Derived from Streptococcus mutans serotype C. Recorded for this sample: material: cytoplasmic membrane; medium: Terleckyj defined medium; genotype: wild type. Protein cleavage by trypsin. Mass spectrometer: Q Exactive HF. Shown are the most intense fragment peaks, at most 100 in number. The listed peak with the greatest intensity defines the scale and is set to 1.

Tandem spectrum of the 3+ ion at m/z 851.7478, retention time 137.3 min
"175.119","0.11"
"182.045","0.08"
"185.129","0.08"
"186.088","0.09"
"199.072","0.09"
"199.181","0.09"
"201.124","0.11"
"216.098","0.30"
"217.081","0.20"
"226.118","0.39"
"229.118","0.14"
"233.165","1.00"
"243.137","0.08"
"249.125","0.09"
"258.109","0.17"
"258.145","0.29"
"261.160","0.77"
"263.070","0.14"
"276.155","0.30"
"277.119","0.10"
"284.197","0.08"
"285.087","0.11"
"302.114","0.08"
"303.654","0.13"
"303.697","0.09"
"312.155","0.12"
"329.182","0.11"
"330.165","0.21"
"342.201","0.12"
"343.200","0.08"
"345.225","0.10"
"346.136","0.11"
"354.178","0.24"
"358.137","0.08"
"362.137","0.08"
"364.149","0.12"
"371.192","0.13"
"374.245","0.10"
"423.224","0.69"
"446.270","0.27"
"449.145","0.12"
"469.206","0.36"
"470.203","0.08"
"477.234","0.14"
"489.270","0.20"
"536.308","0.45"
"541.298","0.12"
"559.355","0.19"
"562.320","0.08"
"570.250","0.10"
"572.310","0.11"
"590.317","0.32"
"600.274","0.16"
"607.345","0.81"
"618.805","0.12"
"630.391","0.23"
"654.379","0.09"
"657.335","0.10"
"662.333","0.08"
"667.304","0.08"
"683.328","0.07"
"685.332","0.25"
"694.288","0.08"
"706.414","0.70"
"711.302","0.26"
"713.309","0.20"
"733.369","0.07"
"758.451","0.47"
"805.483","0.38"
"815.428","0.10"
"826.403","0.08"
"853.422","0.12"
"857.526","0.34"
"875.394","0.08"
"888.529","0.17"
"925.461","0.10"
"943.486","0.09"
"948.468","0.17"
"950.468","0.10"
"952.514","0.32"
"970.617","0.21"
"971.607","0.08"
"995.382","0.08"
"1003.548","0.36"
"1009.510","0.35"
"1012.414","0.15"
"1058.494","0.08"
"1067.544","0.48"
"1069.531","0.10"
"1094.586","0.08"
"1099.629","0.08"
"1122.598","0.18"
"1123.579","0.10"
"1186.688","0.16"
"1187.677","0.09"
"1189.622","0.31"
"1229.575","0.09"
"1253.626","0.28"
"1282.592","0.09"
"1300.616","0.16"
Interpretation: FLLDTPQQDGGQWDM[Oxidation]VVALFEK
Estimated confidence: 99%
Calculated monoisotopic mass: 2552.2257 Da | Bond coverage: 15 of 21 | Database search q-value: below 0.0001 | Precursor neutral mass: 2552.222 Da | Residues the ladder does not order: F1-L2, P6-Q7, D9-Q12, E21-K22
Ion assignments: y2 276.155; y3 423.224; y4 536.308; y5 607.345; y6 706.414; y7 805.483; y8 952.514; y9 1067.544; y10 1253.626; b2 261.160; b3 374.245; b4 489.270; b5 590.317; b7 815.428; b8 943.486; b12 1300.616; y2-18 258.145; y9-64 1003.548; y10-64 1189.622; y10-17(2+) 618.805; b5-18 572.310; a2 233.165; a5 562.320; int AL 185.129; int GQ 186.088; int DT-18 199.072; int LD-28 201.124; int DT 217.081; int PQ 226.118; int LD 229.118; int FE-28 249.125; int DM[Oxidation] 263.070; int FE 277.119; int VAL 284.197; int WD 302.114; int LDT-18 312.155; int LDT 330.165; int LLD 342.201; int PQQ 354.178; int QDGG 358.137; int DM[Oxidation]V 362.137; int WDM[Oxidation] 449.145; int PQQD 469.206